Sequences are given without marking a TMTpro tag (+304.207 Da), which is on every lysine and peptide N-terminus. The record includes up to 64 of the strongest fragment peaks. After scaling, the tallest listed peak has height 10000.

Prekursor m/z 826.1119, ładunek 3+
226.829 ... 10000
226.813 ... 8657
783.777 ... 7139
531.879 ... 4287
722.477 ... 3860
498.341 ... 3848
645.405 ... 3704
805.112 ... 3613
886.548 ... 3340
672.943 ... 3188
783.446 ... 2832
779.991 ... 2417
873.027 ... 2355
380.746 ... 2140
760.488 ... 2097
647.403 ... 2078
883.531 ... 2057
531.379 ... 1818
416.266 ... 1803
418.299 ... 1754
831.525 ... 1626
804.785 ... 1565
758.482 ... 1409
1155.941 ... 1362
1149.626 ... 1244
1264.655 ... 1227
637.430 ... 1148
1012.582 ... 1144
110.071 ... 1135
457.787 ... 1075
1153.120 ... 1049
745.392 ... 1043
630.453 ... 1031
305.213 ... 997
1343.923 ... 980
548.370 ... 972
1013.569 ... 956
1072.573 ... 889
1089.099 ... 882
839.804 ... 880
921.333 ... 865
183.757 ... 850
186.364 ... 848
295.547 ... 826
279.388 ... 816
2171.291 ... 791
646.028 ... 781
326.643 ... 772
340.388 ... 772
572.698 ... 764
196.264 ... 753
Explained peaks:
* 110.071 = H immonium
* 305.213 = whole tag
* 418.299 = b1
* 548.370 = a3
* 647.403 = b4
* 760.488 = b5
* 804.785 = precursor-CH4SO+++
* 831.525 = b6
* 883.531 = y8-CH4SO
* 1012.582 = y9-CH4SO
Peptide: LGTALAM(+15.99)AVDHEINM(+15.99)VSLVR
Estimated probability: 60%
Observed mass: 2475.314 Da
Likely co-fragmented peptide: LIVKPNAVNGELSEDDIQLFPLLR, 4+, precursor 826.23. Ions: y4 498.341, b2 531.379, b3 630.453, y5 645.405, y7 886.548

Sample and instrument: Peptides were produced with trypsin as the protease. Measured on Orbitrap Fusion Lumos.